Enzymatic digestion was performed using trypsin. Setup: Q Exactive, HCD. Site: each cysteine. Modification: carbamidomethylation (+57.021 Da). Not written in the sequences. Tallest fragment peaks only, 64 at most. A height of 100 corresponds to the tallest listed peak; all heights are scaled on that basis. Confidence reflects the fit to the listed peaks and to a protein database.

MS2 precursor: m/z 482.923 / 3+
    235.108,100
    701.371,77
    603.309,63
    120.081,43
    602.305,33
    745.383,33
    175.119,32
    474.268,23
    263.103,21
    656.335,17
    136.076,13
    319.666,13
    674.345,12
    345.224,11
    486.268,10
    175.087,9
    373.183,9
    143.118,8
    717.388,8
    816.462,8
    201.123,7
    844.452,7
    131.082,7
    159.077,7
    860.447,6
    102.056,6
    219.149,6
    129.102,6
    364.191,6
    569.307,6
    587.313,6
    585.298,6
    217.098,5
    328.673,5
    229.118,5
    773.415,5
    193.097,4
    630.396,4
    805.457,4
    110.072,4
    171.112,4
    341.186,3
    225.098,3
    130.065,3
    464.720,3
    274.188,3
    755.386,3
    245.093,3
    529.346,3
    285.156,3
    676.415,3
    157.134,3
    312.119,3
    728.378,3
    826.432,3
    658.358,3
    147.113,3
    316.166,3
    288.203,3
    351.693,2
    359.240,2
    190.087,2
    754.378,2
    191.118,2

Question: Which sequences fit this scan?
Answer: RTDLTSAVEEAVR - very strong, 99%

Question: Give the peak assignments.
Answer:
ion	m/z
y1	175.119
y2	274.188
y3	345.224
y4	474.268
y5	603.309
y6++	351.693
y7	773.415
y8	860.447
b3	373.183
b4	486.268
b5	587.313
b6	674.345
b7	745.383
b8	844.452
y5-H2O	585.298
b5-H2O	569.307
b5-H2O++	285.156
b6-H2O	656.335
b6-H2O++	328.673
b7-H2O++	364.191
a7	717.388
a8	816.462
imm(E)	102.056

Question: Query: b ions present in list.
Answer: b3, b4, b5, b6, b7 and b8.

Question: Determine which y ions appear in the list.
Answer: y1, y2, y3, y4, y5, y6, y7 and y8.